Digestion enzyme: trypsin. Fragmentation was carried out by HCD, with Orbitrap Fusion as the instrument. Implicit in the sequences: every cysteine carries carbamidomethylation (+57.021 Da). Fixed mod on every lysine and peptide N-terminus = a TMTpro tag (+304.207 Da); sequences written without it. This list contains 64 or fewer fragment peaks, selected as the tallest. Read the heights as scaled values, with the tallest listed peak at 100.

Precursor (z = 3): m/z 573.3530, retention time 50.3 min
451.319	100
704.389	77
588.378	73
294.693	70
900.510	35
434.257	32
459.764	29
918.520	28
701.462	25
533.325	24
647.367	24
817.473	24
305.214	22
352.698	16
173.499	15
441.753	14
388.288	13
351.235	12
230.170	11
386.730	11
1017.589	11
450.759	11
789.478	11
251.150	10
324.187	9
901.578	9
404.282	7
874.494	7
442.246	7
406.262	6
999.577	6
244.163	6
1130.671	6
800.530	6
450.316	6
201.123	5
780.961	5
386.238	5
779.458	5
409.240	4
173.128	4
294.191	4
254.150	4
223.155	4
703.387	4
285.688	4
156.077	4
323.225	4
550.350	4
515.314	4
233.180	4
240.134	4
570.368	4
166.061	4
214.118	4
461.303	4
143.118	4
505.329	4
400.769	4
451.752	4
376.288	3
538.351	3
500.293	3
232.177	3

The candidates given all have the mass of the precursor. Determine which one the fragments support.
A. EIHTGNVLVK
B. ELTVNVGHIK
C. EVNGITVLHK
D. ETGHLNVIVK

Pick C, EVNGITVLHK. The number of matched b and y ions is 2 for A, 5 for B, 16 for C and 2 for D.

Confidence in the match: 99%
Fragment assignments: 173.128 -> internal TV-CO, 201.123 -> internal TV, 214.118 -> internal VN, 223.155 -> internal LH-CO, 251.150 -> internal LH, 294.693 -> y2(2+), 305.214 -> intact tag, 351.235 -> y3(2+), 400.769 -> y4(2+), 406.262 -> a1, 434.257 -> b1, 451.319 -> y1, 505.329 -> a2, 515.314 -> b2-H2O, 533.325 -> b2, 570.368 -> y2-H2O, 588.378 -> y2, 647.367 -> b3, 701.462 -> y3, 704.389 -> b4, 789.478 -> a5, 800.530 -> y4, 817.473 -> b5, 900.510 -> b6-H2O, 901.578 -> y5, 918.520 -> b6, 999.577 -> b7-H2O, 1017.589 -> b7, 1130.671 -> b8